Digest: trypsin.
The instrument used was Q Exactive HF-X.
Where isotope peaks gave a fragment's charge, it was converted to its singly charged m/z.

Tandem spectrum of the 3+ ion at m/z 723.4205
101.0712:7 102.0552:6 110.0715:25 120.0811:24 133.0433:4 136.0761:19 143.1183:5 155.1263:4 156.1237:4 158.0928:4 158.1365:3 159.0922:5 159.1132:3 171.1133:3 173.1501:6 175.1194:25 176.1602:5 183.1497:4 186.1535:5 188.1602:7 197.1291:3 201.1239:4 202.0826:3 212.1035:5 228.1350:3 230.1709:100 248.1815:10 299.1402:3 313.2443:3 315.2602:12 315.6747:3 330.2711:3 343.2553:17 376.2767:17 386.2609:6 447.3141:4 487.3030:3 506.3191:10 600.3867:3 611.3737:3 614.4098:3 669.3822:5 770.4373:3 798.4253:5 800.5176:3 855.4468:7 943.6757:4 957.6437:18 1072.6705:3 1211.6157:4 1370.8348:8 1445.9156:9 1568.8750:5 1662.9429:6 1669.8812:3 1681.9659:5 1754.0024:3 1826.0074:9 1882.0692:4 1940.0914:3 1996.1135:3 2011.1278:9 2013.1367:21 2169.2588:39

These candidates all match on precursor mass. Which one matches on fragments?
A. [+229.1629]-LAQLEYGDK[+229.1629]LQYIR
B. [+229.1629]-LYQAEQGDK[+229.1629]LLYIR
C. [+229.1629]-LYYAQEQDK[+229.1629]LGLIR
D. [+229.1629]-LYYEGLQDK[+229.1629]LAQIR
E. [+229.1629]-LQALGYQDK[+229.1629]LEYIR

[+229.1629]-LYYEGLQDK[+229.1629]LAQIR (D). Matched b and y ions per candidate: 3 for A, 5 for B, 6 for C, 16 for D and 3 for E.

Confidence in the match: 99%
Ion assignments:
* 230.1709 = whole tag
* 175.1194 = y1
* 136.0761 = imm Y
* 957.6437 = y6
* 343.2553 = b1
* 315.2602 = a1
* 506.3191 = b2
* 1826.0074 = y13
* 1370.8348 = y10
* 855.4468 = b5
* 101.0712 = imm Q
* 1662.9429 = y12
* 102.0552 = imm E
* 669.3822 = b3
* 798.4253 = b4
* 1568.8750 = b9
* 1681.9659 = b10
* 158.0928 = y1-NH3
* 1211.6157 = b8
* 600.3867 = y5
* 487.3030 = y4
* 1072.6705 = y7